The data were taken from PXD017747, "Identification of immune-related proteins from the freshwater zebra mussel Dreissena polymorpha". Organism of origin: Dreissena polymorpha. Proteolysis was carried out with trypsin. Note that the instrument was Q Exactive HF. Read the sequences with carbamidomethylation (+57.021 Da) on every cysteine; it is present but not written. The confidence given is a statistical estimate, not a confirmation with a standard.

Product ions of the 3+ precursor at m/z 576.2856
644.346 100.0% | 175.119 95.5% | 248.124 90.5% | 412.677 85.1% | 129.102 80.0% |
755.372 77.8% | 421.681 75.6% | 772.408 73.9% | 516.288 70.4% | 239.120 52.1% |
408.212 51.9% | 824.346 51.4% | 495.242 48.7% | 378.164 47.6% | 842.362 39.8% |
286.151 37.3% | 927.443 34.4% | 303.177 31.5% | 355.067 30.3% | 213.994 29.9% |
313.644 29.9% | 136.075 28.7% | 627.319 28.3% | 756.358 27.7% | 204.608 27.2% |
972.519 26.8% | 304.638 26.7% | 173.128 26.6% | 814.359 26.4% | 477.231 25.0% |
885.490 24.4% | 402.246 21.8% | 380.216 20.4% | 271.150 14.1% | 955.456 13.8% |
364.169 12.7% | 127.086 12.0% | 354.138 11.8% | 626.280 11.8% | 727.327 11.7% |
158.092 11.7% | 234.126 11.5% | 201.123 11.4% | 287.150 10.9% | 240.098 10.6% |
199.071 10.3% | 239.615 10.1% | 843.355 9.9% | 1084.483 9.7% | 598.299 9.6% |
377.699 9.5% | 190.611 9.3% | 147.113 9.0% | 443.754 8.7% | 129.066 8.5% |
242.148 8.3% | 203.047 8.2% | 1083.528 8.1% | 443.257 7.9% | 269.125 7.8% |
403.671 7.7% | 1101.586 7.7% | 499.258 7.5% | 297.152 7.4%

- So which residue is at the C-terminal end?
  Arginine [R].

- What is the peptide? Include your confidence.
  RNHSMESLQQNVQR (99%)

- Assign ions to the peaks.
  y5 at 644.346, y1 at 175.119, b4(2+) at 248.124, b7-18(2+) at 412.677, y6-17 at 755.372, b7(2+) at 421.681, y6 at 772.408, y4 at 516.288, b4-18(2+) at 239.120, b3 at 408.212, b7-18 at 824.346, b4 at 495.242, b6(2+) at 378.164, b7 at 842.362, y2-17 at 286.151, a8 at 927.443, y2 at 303.177, b5(2+) at 313.644, y5-17 at 627.319, b3(2+) at 204.608, y8 at 972.519, b5-18(2+) at 304.638, internal SL-28 at 173.128, a7 at 814.359, b4-18 at 477.231, y7 at 885.490, y3 at 402.246, a3 at 380.216, b2 at 271.150, b8 at 955.456, b5 at 626.280, y1-17 at 158.092, internal SL at 201.123, b4-17(2+) at 239.615, y7(2+) 13C at 443.754, internal LQ at 242.148, y7(2+) at 443.257, y9 at 1101.586, y4-17 at 499.258

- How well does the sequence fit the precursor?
  Error in ppm: +1.2 (calculated m/z 576.2849).

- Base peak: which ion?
  The peak at m/z 644.346 is y5: the last 5 residues (QNVQR), charge 1+.